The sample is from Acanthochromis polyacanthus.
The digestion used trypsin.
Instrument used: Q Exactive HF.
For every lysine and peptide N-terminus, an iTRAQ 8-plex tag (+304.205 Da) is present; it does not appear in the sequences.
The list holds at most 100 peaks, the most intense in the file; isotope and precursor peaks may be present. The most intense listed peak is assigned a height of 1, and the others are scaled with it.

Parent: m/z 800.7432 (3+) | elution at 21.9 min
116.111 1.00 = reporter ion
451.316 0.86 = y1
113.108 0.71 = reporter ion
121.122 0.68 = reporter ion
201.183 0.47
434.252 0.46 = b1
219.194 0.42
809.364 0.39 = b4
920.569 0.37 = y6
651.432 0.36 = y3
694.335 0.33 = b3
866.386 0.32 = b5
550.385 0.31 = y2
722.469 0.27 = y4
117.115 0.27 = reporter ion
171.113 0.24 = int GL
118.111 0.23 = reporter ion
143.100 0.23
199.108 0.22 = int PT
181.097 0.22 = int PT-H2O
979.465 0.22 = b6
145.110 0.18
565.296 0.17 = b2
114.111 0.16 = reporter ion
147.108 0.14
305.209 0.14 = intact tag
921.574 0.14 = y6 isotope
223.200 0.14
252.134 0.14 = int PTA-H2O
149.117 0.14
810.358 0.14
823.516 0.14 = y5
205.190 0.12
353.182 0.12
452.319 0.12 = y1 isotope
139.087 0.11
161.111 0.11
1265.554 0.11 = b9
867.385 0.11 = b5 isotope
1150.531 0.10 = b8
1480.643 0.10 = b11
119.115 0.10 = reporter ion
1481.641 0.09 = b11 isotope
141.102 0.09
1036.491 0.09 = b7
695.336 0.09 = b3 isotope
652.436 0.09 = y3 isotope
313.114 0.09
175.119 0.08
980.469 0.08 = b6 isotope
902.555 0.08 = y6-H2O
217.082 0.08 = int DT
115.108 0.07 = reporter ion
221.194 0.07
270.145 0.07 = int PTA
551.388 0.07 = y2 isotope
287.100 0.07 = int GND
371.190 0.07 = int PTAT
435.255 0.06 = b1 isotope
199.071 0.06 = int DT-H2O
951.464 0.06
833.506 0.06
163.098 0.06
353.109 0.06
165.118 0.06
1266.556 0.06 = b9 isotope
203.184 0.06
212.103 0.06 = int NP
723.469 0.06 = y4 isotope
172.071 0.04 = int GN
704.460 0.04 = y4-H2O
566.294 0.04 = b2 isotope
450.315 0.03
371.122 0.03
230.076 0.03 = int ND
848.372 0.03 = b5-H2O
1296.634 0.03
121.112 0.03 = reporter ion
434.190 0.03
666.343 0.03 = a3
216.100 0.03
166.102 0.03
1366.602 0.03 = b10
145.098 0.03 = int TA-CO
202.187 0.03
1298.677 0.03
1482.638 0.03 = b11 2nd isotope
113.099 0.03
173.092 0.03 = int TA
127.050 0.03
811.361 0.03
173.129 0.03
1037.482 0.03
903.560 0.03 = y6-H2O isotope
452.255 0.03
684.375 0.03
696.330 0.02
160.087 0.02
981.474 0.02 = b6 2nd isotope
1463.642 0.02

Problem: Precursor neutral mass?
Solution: Using (m/z − 1.00728) × 3, the mass is 2399.208 Da.

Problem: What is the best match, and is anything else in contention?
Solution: EMEN(+0.98)GLGNDTNPTATVK - very high, 99%

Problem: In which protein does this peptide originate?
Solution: hexokinase (A0A3Q1FQF1), residues 46 to 62.

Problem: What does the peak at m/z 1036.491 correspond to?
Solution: At m/z 1036.491 the ion is b7, which denotes the first 7 residues (EMENGLG), charge 1+.